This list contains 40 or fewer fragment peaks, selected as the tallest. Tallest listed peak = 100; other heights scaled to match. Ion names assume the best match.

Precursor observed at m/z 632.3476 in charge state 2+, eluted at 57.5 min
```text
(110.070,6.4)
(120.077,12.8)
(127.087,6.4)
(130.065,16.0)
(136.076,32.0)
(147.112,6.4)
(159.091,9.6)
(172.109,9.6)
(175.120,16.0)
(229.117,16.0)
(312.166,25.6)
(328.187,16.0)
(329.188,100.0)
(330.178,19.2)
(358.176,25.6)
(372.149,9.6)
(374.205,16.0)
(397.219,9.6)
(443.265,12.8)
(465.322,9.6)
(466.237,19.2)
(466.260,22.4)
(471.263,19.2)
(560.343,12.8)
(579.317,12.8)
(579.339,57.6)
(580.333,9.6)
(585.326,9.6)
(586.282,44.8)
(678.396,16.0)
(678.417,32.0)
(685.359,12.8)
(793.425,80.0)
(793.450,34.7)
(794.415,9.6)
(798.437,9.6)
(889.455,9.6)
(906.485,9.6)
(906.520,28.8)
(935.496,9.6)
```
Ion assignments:
175.120 → y1
329.188 → y3
466.260 → y4
579.339 → y5
678.396 → y6
793.425 → y7
397.219 → y7²⁺
906.520 → y8
358.176 → b3
471.263 → b4
586.282 → b5
685.359 → b6
798.437 → b7
935.496 → b8
312.166 → y3-NH3
330.178 → a3
443.265 → a4
229.117 → internal ID
328.187 → internal VID
110.070 → immonium H
Shortlist: {"(-17.03)-QFVIDVLHPGR": 0.99}
Mass error: +2.8 ppm | Intensity explained: 66% | Precursor neutral mass: 1262.681 Da | Stretches of unproven order: Q1-V3, P9-G10

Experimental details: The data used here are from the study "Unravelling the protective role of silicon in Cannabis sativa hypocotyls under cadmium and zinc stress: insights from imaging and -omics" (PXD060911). The sample comes from Cannabis sativa. Sample details: material: hypocotyl; treatment: cadmium + silicon. Proteins were cut into peptides with trypsin. Note that the data were acquired on TripleTOF 6600 with CID fragmentation.